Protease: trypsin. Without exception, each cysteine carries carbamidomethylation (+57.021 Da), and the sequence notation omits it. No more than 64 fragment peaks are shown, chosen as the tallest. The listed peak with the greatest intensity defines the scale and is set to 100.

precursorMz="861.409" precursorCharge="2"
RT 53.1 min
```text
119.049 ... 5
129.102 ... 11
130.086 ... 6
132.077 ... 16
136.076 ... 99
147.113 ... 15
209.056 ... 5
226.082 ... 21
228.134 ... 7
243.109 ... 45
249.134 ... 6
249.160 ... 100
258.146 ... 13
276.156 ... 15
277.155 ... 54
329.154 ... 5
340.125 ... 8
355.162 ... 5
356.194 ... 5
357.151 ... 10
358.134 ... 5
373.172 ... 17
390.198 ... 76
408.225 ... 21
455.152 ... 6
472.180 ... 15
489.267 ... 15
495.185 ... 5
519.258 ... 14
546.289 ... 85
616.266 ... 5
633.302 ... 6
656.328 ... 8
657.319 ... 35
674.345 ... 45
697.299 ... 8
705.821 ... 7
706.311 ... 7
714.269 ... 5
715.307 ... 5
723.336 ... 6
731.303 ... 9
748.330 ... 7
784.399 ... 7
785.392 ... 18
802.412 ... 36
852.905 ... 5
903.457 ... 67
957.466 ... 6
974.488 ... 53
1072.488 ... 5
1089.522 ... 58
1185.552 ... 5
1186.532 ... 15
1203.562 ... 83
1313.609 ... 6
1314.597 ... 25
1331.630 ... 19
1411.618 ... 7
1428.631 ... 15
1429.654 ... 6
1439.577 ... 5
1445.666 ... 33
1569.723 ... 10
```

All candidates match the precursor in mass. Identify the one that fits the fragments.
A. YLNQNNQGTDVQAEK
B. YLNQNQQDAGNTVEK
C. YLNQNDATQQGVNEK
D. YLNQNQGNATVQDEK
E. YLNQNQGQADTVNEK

C: YLNQNDATQQGVNEK. The b and y ions that match come to 10 for A, 10 for B, 18 for C, 10 for D and 12 for E.

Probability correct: 0.99
Ion assignments: {"249.160": "a2", "136.076": "imm(Y)", "546.289": "y5", "1203.562": "y11", "390.198": "y3", "903.457": "y8", "1089.522": "y10", "277.155": "b2", "974.488": "y9", "674.345": "y6", "243.109": "internal NQ", "802.412": "y7", "657.319": "y6-NH3", "1445.666": "y13", "1314.597": "b12-H2O", "1331.630": "y12", "373.172": "y3-NH3", "276.156": "y2", "147.113": "y1", "472.180": "internal NQND", "489.267": "y4", "1186.532": "y11-NH3", "519.258": "b4", "258.146": "y2-H2O", "129.102": "y1-H2O", "357.151": "internal NQN", "731.303": "b6-NH3", "228.134": "internal LN", "784.399": "y7-H2O", "748.330": "b6", "130.086": "y1-NH3", "633.302": "b5", "957.466": "y9-NH3", "723.336": "y13++", "1313.609": "y12-H2O", "356.194": "internal LNQ", "616.266": "b5-NH3", "358.134": "internal QND", "852.905": "prec-NH3++", "1072.488": "y10-NH3", "1185.552": "y11-H2O"}